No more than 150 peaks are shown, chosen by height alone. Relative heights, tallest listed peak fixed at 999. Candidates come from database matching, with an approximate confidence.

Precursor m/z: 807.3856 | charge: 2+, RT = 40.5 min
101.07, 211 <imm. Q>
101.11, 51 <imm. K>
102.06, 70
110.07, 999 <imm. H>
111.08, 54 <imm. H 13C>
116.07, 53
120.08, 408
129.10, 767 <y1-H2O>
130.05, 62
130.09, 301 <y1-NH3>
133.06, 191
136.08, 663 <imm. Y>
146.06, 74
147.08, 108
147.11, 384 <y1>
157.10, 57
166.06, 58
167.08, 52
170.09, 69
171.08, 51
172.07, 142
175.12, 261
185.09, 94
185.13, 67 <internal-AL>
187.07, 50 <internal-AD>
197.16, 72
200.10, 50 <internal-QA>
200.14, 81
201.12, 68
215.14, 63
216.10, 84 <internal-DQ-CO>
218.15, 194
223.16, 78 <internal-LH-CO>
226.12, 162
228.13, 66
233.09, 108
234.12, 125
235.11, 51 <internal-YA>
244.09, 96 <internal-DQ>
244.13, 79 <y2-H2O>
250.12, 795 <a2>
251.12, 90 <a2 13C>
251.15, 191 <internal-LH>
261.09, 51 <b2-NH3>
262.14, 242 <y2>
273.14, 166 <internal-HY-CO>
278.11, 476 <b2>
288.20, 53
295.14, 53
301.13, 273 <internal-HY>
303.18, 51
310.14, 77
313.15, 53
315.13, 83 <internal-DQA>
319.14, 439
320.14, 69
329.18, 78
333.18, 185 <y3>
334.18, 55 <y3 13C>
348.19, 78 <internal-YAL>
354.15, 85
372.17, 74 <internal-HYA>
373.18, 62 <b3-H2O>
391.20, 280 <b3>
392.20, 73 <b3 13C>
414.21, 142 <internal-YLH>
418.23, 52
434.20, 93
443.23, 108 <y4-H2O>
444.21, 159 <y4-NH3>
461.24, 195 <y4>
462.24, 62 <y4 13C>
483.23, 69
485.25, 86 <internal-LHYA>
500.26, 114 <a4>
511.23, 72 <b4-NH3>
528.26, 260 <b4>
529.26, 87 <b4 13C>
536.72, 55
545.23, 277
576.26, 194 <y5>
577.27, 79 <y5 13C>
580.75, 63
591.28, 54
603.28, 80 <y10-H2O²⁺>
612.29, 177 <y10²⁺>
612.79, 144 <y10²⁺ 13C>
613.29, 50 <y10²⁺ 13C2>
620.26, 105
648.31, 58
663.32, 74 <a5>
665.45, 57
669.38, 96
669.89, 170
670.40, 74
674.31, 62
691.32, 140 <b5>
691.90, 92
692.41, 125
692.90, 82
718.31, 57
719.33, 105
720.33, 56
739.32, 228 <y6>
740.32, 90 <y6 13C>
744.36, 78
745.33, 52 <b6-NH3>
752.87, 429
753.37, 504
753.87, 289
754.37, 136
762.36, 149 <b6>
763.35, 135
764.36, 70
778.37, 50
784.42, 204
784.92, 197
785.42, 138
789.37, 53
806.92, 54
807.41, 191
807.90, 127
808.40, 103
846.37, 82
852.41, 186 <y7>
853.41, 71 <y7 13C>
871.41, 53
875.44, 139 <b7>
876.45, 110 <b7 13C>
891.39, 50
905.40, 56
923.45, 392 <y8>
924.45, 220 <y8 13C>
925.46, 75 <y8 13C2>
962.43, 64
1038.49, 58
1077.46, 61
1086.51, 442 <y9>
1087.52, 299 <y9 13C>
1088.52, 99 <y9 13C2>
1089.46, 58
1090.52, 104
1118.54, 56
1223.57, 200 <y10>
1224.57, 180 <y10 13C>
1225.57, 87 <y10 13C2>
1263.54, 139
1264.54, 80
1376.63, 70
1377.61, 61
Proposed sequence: NYLHYALYDQADK, 0.99
Molecular formula: C74H104N18O23 | Monoisotopic mass: 1612.7522 Da | Share of listed intensity explained: 57% | Bond coverage: 11 of 12

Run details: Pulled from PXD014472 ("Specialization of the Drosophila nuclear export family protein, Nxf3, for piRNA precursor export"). Sample organism: Drosophila melanogaster. The study asks how piRNA precursors from dual-strand clusters in Drosophila ovaries are exported from the nucleus, and identifies Bootlegger and Nxf3 as required factors. Nxf3 was immunoprecipitated from wild-type ovaries and its co-purifying proteins were identified by mass spectrometry. Recorded for this sample: strain: w1118; material: ovary; genotype: wild type (control); time: 3-5 days old; treatment: Nxf3 immunoprecipitation; extract: anti-Nxf3 immunoprecipitate, on-bead trypsin digest. The proteins were cleaved with trypsin. The fragmentation method was HCD, and the measurements were made on Q Exactive HF.